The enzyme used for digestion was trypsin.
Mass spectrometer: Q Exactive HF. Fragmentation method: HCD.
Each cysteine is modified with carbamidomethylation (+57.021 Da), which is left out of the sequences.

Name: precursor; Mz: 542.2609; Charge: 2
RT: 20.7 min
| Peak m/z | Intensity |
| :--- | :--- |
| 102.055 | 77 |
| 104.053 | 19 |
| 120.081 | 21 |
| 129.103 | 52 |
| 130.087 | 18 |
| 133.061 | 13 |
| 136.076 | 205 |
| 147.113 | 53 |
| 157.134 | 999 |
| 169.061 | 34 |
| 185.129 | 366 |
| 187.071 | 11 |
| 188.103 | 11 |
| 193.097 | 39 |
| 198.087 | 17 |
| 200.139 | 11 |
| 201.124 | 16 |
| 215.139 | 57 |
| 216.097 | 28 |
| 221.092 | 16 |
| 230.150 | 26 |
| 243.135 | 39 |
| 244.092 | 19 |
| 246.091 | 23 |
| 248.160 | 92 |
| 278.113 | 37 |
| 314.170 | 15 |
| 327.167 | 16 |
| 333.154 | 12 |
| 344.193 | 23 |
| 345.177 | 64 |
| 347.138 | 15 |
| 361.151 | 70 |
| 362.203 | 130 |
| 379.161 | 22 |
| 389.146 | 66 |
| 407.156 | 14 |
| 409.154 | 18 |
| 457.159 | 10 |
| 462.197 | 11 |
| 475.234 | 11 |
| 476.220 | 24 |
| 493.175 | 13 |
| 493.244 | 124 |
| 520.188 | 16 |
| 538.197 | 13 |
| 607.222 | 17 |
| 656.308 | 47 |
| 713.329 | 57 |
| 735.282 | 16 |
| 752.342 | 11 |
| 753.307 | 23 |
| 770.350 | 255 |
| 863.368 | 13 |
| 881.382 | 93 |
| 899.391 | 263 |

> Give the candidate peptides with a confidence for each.
ALEGGYMNTK
Posterior probability: 0.99

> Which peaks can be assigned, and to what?
E immonium: 102.055
M immonium: 104.053
y1-H2O: 129.103
y1-NH3: 130.087
Y immonium: 136.076
y1: 147.113
a2: 157.134
int EG-H2O: 169.061
b2: 185.129
int EG: 187.071
int NT-CO: 188.103
int GY-CO: 193.097
int NT-H2O: 198.087
int LE-CO: 215.139
int NT: 216.097
int GY: 221.092
y2-H2O: 230.150
int LE: 243.135
int EGG: 244.092
int MN: 246.091
y2: 248.160
int GGY: 278.113
b3: 314.170
y3-H2O: 344.193
y3-NH3: 345.177
int MNT: 347.138
y3: 362.203
int EGGY: 407.156
int YMN: 409.154
y4-H2O: 475.234
y4-NH3: 476.220
y4: 493.244
y5: 656.308
y6: 713.329
y7-H2O: 752.342
y7: 770.350
y8-H2O: 881.382
y8: 899.391

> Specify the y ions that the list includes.
y1, y2, y3, y4, y5, y6, y7 and y8.

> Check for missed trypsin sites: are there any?
There are none.